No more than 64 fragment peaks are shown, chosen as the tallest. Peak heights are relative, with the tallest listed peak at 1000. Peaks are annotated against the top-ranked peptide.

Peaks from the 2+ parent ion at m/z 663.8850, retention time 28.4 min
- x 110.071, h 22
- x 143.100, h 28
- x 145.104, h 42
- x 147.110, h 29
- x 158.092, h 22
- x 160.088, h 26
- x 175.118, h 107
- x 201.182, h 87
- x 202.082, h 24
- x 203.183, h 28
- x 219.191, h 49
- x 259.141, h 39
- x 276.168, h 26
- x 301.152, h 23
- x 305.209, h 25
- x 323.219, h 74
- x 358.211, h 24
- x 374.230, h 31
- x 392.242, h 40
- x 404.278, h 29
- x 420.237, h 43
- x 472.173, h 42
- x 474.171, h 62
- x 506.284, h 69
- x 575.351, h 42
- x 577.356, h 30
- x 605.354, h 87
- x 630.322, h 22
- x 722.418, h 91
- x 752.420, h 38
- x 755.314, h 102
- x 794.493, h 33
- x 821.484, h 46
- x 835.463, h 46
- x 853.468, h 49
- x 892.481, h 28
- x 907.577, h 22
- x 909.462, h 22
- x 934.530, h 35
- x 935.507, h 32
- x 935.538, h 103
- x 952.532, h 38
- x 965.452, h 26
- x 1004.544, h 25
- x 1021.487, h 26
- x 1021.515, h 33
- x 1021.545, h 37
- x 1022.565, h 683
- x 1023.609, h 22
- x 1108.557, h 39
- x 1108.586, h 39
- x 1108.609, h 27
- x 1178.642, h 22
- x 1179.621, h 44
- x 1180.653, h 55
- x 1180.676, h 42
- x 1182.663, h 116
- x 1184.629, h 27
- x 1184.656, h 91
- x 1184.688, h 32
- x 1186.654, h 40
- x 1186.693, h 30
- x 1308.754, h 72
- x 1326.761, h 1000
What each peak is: 175.118: y1, 276.168: y2, 575.351: y5, 722.418: y6, 821.484: y7, 935.538: y8, 392.242: b1, 506.284: b2, 605.354: b3, 752.420: b4, 853.468: b5, 952.532: b6, 158.092: y1-NH3, 259.141: y2-NH3, 358.211: y3-NH3, 835.463: b5-H2O, 934.530: b6-H2O, 935.507: b6-NH3, 577.356: a3, 1326.761: precursor, 305.209: cleaved tag
Candidate peptides:
1) [+304.2054]-SNVFTVVTR [almost certain, 99%]
Error: -4.2 ppm | Intensity explained: 45% | Protein match: Filamin-B (Flnb, Q80X90) | Residues: 1346-1354 | Organism: Mus musculus | Precursor neutral mass: 1325.755 Da

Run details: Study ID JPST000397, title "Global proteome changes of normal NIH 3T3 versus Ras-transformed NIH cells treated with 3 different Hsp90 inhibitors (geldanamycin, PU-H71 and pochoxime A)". Taxon: Mus musculus. Experimental condition: material: cultured fibroblast cells; time: 24 h treatment; medium: DMEM with 10% fetal bovine serum; mixed in run: normal NIH-3T3 and Ras-transformed NIH-3T3 cells treated with vehicle (DMSO), geldanamycin, PU-H71 or pochoxime A. Digestion: trypsin. Acquired on TripleTOF 5600.